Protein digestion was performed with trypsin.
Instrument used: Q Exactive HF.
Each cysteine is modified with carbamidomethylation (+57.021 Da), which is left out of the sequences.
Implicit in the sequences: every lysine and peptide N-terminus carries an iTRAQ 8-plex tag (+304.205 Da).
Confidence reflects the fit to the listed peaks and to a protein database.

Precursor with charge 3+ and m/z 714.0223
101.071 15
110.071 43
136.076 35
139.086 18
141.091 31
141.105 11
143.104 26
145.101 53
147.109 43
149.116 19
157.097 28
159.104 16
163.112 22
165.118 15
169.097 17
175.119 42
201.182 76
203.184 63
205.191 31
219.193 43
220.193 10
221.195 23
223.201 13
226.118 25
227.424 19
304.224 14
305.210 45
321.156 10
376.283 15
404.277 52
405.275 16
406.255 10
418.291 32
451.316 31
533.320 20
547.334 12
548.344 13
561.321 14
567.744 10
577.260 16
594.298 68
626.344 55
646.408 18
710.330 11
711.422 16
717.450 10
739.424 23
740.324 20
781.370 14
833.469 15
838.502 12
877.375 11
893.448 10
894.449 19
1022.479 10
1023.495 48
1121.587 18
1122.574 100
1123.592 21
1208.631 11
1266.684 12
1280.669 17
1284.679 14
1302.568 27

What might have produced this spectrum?
TYGLVPAAGEHYASEDR (near certain, 99%)

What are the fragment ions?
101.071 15 unassigned
110.071 43 H immonium
136.076 35 Y immonium
139.086 18 unassigned
141.091 31 unassigned
141.105 11 unassigned
143.104 26 unassigned
145.101 53 unassigned
147.109 43 unassigned
149.116 19 unassigned
157.097 28 unassigned
159.104 16 unassigned
163.112 22 unassigned
165.118 15 unassigned
169.097 17 unassigned
175.119 42 y1
201.182 76 unassigned
203.184 63 unassigned
205.191 31 unassigned
219.193 43 unassigned
220.193 10 unassigned
221.195 23 unassigned
223.201 13 unassigned
226.118 25 unassigned
227.424 19 unassigned
304.224 14 unassigned
305.210 45 cleaved tag
321.156 10 unassigned
376.283 15 unassigned
404.277 52 unassigned
405.275 16 unassigned
406.255 10 b1
418.291 32 unassigned
451.316 31 unassigned
533.320 20 unassigned
547.334 12 unassigned
548.344 13 unassigned
561.321 14 unassigned
567.744 10 y10++
577.260 16 y5
594.298 68 unassigned
626.344 55 b3
646.408 18 unassigned
710.330 11 unassigned
711.422 16 unassigned
717.450 10 unassigned
739.424 23 b4
740.324 20 y6
781.370 14 unassigned
833.469 15 unassigned
838.502 12 b5
877.375 11 y7
893.448 10 unassigned
894.449 19 unassigned
1022.479 10 unassigned
1023.495 48 unassigned
1121.587 18 unassigned
1122.574 100 unassigned
1123.592 21 unassigned
1208.631 11 unassigned
1266.684 12 unassigned
1280.669 17 unassigned
1284.679 14 unassigned
1302.568 27 y12

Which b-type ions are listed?
b1, b3, b4 and b5.

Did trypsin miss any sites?
Zero.

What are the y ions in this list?
y1, y5, y6, y7, y10 and y12.

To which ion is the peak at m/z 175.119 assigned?
The signal at m/z 175.119 corresponds to y1, namely the last residue (R), charge 1+.